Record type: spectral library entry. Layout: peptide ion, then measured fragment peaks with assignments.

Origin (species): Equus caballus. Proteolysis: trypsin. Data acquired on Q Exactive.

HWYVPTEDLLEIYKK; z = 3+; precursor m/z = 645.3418
130.065	95	?
130.087	151	y1-NH3
130.106	67	?
136.076	441	imm Y
140.071	88	?
143.118	79	?
147.113	272	y1
159.092	183	imm W
165.077	71	?
169.134	95	?
171.113	111	PT-CO internal
175.119	121	?
181.097	194	PT-H2O internal
195.087	69	?
199.108	125	PT internal
199.180	85	LL-CO internal
201.123	111	DL-CO internal
203.139	184	?
215.139	209	LE-CO internal
227.175	84	LL internal
229.118	106	DL internal
235.144	84	?
243.117	82	?
243.134	386	LE internal
245.077	84	ED internal
245.128	104	?
247.144	91	?
257.197	85	y2-H2O
275.208	286	y2
277.155	66	IY internal
279.134	112	?
282.145	75	?
292.165	483	YK internal
296.150	355	a2
302.208	258	?
310.139	89	?
322.156	133	WY-CO internal
324.145	764	b2
340.140	225	?
340.165	86	?
342.202	91	DLL internal
344.197	94	?
350.150	148	WY internal
356.218	179	LLE internal
425.167	67	?
438.272	231	y3
443.177	374	PTED internal
469.198	390	b3-H2O
471.246	93	EDLL internal
475.177	72	?
487.208	578	b3
533.219	254	?
533.258	71	?
551.354	193	y4
558.281	114	a4
586.277	999	b4
588.342	390	?
680.399	287	y5
766.367	69	b6-H2O
793.482	176	y6
906.565	99	y7
1021.586	93	y8
1028.448	197	b8
1150.633	69	y9
Match probability: 99%

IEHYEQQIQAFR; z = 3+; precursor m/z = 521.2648
130.087	194	?
136.076	643	imm Y
147.113	295	?
149.045	214	?
150.045	43	?
151.042	56	?
153.102	64	?
157.134	54	?
158.092	73	y1-NH3
159.113	242	?
167.056	378	?
175.119	173	y1
181.097	83	?
185.129	62	?
186.113	42	?
187.108	44	?
187.144	40	?
193.097	91	?
197.129	61	?
203.139	179	?
212.103	49	?
213.124	65	?
223.064	71	?
225.043	94	?
239.095	101	?
241.092	62	?
245.096	205	?
267.108	52	?
281.051	73	?
283.049	90	?
292.166	43	?
299.062	908	?
301.059	999	?
301.129	75	?
305.161	59	y2-NH3
310.176	106	?
322.188	45	y2
331.234	58	?
344.164	65	?
344.976	125	?
346.974	317	?
348.192	43	?
359.029	79	?
361.026	157	?
365.219	53	?
367.198	242	?
380.193	89	b3
393.225	95	y3
414.271	45	?
417.035	173	?
503.273	38	y4-H2O
504.250	61	?
511.325	350	?
543.257	37	b4
579.352	60	?
610.393	122	?
634.368	70	y5
672.301	57	b5
693.428	38	?
707.445	39	?
757.427	51	?
790.483	55	?
854.479	100	?
858.468	75	?
Match probability: 99%

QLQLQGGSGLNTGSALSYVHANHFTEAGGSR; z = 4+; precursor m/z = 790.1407
130.087	90	?
136.076	188	imm Y
143.118	98	GL-CO internal
145.061	69	GS internal
147.113	122	?
171.113	86	GL internal
175.119	151	y1
184.072	74	?
188.103	74	NT-CO internal
196.144	88	?
197.129	417	?
198.087	166	NT-H2O internal
209.103	83	HA internal
214.155	391	a2
216.098	225	NT internal
221.128	68	?
223.108	84	SY-CO internal
224.139	163	b2-H2O
225.123	280	b2-NH3
228.098	63	?
228.134	65	LN internal
242.150	382	b2
251.103	72	SY internal
258.145	113	SGL internal
272.172	99	?
274.103	80	?
325.187	69	?
344.193	92	?
352.125	118	?
352.198	202	b3-H2O
353.182	999	b3-NH3
370.136	81	?
370.208	443	b3
372.189	79	SGLN internal
376.194	103	y4
447.231	254	y5
465.282	81	b4-H2O
466.267	126	b4-NH3
483.293	133	b4
521.294	239	?
576.273	97	y6
593.340	116	b5-H2O
611.350	74	b5
633.360	96	?
643.356	102	?
661.367	315	?
677.323	276	y7
771.449	136	?
772.443	184	?
773.365	65	y14++
824.390	274	y8
851.437	128	b9-H2O
869.445	68	b9
961.449	208	y9
1075.490	240	y10
1146.528	320	y11
1283.587	542	y12
1382.647	67	y13
1632.750	211	y15
1745.826	94	y16
1816.867	65	y17
1903.896	65	y18
1960.924	135	y19
2062.969	69	?
Match probability: 99%

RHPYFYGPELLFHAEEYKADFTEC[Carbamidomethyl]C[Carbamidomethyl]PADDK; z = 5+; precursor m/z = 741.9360
130.087	86	y1-NH3
133.043	118	imm C(cam)
136.076	999	imm Y
139.098	175	?
147.113	120	y1
149.045	39	?
155.081	107	GP internal
169.097	31	PA internal
178.065	38	?
199.108	95	PE-CO internal
209.104	48	HA internal
227.103	192	PE internal
233.129	251	PY-CO internal
235.119	51	HP internal
243.134	51	EL internal
244.130	36	y2-H2O
245.113	33	y2-NH3
249.146	33	?
256.129	32	?
261.123	95	PY internal
262.140	299	y2
264.149	36	?
266.172	83	a2
283.144	151	YF-CO internal
284.124	232	GPE internal
285.133	62	FH internal
292.166	38	YK internal
294.167	536	b2
299.062	134	?
311.139	46	YF internal
321.069	46	C[Carbamidomethyl]C[Carbamidomethyl] internal
337.182	39	?
340.187	131	PEL internal
359.028	61	?
369.213	43	?
377.166	123	y3
391.220	43	b3
397.208	66	GPEL internal
399.151	107	PADD internal
408.192	41	PYF internal
444.155	36	C[Carbamidomethyl]PAD internal
448.203	36	y4
467.189	35	HAEE internal
482.296	30	?
525.279	37	?
526.289	270	a4
527.249	64	y5-H2O
545.257	395	y5
553.274	95	?
554.284	430	b4
673.357	166	a5
688.265	30	y6-NH3
701.352	446	b5
705.287	94	y6
836.422	68	a6
864.415	76	b6
865.315	114	y7
921.440	113	b7
994.359	74	y8
1095.410	100	y9
1242.473	85	y10
1286.602	48	?
1357.507	67	y11
1428.541	68	y12
Match probability: 99%

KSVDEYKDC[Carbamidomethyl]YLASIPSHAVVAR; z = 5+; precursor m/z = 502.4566
133.043	53	imm C(cam)
133.061	54	?
136.076	949	imm Y
149.045	97	?
157.097	83	PS-CO internal
159.077	56	AS internal
167.055	178	?
170.097	48	?
171.113	89	AV internal
173.129	315	SI-CO internal
175.119	217	y1
179.049	51	?
181.098	81	?
181.109	51	HA-CO internal
185.092	70	PS internal
199.108	48	b2-NH3
201.124	76	SI internal
203.139	177	?
209.103	86	HA internal
225.098	83	SH internal
226.119	50	?
229.129	54	y2-NH3
239.095	74	?
240.135	56	?
245.077	65	DE internal
246.157	55	y2
254.150	125	?
270.182	59	AVV internal
276.065	108	DC[Carbamidomethyl] internal
281.051	61	?
296.105	70	C[Carbamidomethyl]Y-CO internal
299.062	678	?
300.192	192	?
304.142	49	PSH-H2O internal
315.203	64	b3
322.152	57	PSH internal
324.102	52	C[Carbamidomethyl]Y internal
324.131	53	?
359.028	122	?
391.182	435	?
393.187	62	PSHA internal
415.036	206	?
430.230	108	b4
444.293	245	y4
446.261	331	?
447.243	199	?
515.330	561	y5
541.266	57	b5-H2O
559.272	85	b5
567.222	71	YKDC[Carbamidomethyl] internal
589.273	53	?
605.351	90	?
652.389	291	y6
703.316	122	?
722.335	173	b6
739.422	307	y7
791.396	61	?
799.438	126	?
836.474	999	y8
850.430	59	b7
892.429	115	?
1125.490	51	b9
1260.555	70	?
1376.885	140	?
Match probability: 99%